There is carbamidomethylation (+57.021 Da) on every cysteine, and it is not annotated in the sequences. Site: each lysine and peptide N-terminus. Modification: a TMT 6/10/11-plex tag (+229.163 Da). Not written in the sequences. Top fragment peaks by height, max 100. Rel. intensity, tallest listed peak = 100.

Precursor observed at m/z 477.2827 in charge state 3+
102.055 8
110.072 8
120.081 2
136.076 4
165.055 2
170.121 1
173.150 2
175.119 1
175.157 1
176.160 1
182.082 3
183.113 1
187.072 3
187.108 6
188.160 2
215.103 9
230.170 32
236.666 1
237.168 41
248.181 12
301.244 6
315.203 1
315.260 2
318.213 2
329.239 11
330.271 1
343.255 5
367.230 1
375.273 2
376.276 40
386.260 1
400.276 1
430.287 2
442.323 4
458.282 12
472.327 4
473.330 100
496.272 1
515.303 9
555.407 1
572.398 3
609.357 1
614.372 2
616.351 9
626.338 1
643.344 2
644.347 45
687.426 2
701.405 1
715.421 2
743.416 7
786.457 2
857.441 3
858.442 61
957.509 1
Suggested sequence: VEGEVDVPK
Match confidence: firm
Other candidates: nothing close
Mods: only the fixed ones
Chemical formula: C58[13C]8H110N12[15N]2O20
Precursor error: +2.3 ppm
Matched intensity: 84%
Bond coverage: 8 of 8
Source protein: AHNAK nucleoprotein (AHNAK, A0A669F3B5)
Protein's organism: Oreochromis niloticus
Observed mass: 1428.826 Da
Order not shown by the fragments: none
Annotation: 473.330 is y2, 858.442 is b6, 644.347 is b4, 237.168 is y2++, 376.276 is y1, 230.170 is whole tag, 458.282 is b2, 329.239 is b1, 515.303 is b3, 215.103 is int VD, 616.351 is a4, 102.055 is imm(E), 743.416 is b5, 187.108 is int VD-CO, 301.244 is a1, 187.072 is int EG, 572.398 is y3, 687.426 is y4, 715.421 is precursor++, 430.287 is a2, 957.509 is b7, 626.338 is b4-H2O

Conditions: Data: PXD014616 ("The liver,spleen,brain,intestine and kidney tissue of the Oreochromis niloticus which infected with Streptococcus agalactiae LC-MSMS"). Species of origin: Oreochromis niloticus niloticus. Proteolytic enzyme: trypsin. Fragmentation by HCD; spectra measured on Q Exactive.